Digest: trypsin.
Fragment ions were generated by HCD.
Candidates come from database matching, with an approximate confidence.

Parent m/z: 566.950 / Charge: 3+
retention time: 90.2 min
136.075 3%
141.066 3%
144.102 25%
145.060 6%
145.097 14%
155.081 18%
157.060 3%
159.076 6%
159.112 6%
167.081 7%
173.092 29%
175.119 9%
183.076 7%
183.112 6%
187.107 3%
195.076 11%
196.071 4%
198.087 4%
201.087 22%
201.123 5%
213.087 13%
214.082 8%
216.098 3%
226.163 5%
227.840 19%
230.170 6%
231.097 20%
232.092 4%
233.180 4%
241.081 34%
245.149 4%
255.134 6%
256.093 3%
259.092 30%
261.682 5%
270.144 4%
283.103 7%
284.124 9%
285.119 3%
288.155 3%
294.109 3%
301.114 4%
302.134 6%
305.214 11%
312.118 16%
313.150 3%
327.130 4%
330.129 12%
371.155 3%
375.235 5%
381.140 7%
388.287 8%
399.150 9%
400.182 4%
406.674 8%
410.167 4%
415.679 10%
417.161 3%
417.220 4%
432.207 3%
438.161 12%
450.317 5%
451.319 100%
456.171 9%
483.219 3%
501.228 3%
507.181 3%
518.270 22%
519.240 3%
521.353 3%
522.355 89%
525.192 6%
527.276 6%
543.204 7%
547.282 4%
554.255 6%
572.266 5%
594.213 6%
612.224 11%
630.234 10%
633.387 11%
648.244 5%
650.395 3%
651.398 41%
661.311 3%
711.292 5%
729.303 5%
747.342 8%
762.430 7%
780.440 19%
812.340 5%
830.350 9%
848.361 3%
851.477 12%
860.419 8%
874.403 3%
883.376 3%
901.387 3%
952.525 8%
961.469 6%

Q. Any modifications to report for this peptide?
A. Yes (a TMTpro tag on K14).

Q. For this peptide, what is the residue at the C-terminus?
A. Lysine [K].

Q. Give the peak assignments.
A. y_1+ +K[TMTpro] at 451.32; y_1++ at 226.16; y_2+ +A at 522.36; y_2++ at 261.68; y_3+ +E at 651.40; y_4+ +E at 780.44; y_5+ +A at 851.48; y_6+ +T at 952.53; b_2+ +EE at 259.09; b_3+ +A at 330.13; b_4+ +S at 417.16; b_7+ +GSS at 648.24; b_9+ +VT at 848.36; y_3-H2O+ at 633.39; y_4-H2O+ at 762.43; b_2-H2O+ at 241.08; b_3-H2O+ at 312.12; b_4-H2O+ at 399.15; b_5-H2O+ at 456.17; b_6-H2O+ at 543.20; b_7-H2O+ at 630.23; b_8-H2O+ at 729.30; b_9-H2O+ at 830.35; b_10-H2O+ at 901.39; a_2+ at 231.10; a_3+ at 302.13; int AS-H2O at 141.07; int SG at 145.06; int TA-CO at 145.10; int TA-H2O at 155.08; int AS at 159.08; int SV-CO at 159.11; int TA at 173.09; int EA-H2O at 183.08; int VT-H2O at 183.11; int SV at 187.11; int ASG-H2O at 198.09; int EA at 201.09; int VT at 201.12; int SGS-H2O at 214.08; int ASG at 216.10; int SGS at 232.09; int SVT-H2O at 270.14; int SVT at 288.16; whole tag at 305.21

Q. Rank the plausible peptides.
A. EEASGSSVTAEEAK[TMTpro] - confident

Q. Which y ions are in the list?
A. y1, y2, y3, y4, y5 and y6.

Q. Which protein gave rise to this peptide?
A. X-ray repair cross-complementing protein 5 (XRCC5, P13010), residues 689 to 702.

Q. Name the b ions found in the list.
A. b2, b3, b4, b7 and b9.

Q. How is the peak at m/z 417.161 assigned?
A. That's b_4+ at m/z 417.161, in other words the first 4 residues (EEAS), charge 1+.